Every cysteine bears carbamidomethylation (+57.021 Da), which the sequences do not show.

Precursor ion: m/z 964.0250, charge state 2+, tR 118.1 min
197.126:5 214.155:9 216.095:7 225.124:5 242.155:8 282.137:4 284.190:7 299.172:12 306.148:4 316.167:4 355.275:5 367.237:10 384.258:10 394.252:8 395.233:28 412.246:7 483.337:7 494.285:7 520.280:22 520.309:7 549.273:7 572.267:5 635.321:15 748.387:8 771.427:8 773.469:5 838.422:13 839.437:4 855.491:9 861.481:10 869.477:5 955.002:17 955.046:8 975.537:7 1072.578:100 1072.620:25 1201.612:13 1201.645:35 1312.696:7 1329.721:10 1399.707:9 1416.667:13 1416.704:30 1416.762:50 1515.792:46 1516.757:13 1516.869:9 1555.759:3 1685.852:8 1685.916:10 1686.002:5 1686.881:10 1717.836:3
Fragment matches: 214.155 -> a2; 225.124 -> b2-NH3; 299.172 -> b3; 394.252 -> b4-H2O; 395.233 -> b4-NH3; 635.321 -> y5; 838.422 -> b8-NH3; 861.481 -> y7; 955.002 -> precursor-H2O++; 975.537 -> y8; 1072.578 -> y9; 1201.612 -> y10; 1399.707 -> y12-NH3; 1416.704 -> y12; 1515.792 -> y13; 1685.916 -> y15
Hits:
#1 QIGIVSQEPNLLDMTLR (very likely, 90%)
Molecular formula: C83H143N23O27S
Calculated mass: 1926.0244 Da
Matched intensity: 47%
Bond coverage: 9 of 16
Observed mass: 1926.035 Da

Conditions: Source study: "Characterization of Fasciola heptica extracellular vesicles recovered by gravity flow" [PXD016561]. The sample under study is from Fasciola hepatica. enzyme=trypsin.